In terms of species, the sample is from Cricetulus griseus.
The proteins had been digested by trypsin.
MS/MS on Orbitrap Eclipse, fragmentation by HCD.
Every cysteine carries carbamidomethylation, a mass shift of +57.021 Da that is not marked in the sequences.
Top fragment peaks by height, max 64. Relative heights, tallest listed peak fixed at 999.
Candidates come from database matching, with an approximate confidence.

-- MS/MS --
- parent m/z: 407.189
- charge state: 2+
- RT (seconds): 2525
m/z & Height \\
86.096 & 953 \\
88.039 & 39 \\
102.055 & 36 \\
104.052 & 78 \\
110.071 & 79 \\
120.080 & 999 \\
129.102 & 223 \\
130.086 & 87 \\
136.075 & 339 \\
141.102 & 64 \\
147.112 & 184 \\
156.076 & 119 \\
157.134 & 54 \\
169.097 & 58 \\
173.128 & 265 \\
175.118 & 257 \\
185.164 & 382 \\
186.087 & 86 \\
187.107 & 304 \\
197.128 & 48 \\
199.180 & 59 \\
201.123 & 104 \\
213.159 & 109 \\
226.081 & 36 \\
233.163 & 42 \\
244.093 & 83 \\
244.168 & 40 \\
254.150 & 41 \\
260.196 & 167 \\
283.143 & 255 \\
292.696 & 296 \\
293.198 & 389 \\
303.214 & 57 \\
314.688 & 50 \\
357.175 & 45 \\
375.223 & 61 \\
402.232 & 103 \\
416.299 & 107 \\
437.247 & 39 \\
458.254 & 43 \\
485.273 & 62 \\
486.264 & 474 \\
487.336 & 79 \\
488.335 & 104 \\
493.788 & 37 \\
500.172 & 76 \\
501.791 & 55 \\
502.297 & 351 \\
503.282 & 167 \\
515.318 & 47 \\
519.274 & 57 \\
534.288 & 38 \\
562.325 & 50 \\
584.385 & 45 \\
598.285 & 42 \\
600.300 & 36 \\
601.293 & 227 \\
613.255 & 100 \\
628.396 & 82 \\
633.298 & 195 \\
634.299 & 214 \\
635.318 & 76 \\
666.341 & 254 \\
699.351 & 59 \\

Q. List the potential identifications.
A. SLLGDGDH
ID confidence: good, 95%
Alternative assignments: n/a

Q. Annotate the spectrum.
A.
86.096 imm(L/I)
88.039 imm(D)
110.071 imm(H)
156.076 y1
173.128 a2
201.123 b2
500.172 y5
613.255 y6
Probable second peptide in the scan: DVFRDPALKR [z=3] - y1 175.118, y2 303.214, y3 416.299, y4 487.336, y5 584.385, b5 633.298